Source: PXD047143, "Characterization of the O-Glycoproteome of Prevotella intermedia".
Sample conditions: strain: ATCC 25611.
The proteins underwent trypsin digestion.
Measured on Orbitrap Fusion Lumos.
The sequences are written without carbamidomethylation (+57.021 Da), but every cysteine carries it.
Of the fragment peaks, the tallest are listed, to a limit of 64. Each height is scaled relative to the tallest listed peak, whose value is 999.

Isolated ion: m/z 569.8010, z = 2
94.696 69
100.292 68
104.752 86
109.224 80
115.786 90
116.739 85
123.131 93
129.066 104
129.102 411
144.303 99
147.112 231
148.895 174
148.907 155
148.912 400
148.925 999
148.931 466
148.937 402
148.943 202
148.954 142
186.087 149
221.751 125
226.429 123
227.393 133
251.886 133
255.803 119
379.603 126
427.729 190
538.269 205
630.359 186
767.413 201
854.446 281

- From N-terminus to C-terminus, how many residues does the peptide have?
  Residues: 11.

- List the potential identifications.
  GAGVSHNQQIK
Certainty: 99%

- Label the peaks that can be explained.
  147.112 (y1), 630.359 (y5), 767.413 (y6), 854.446 (y7), 427.729 (y7^2), 129.066 (b2), 186.087 (b3), 129.102 (y1-H2O)

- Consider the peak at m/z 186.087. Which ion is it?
  m/z 186.087 is labelled b3, which refers to the first 3 residues (GAG), charge 1+.

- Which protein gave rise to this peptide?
  ABC transporter (CTM46_03415, A0A2D3LJN7), residues 566 to 576; it is shared, with other genes numbering 10.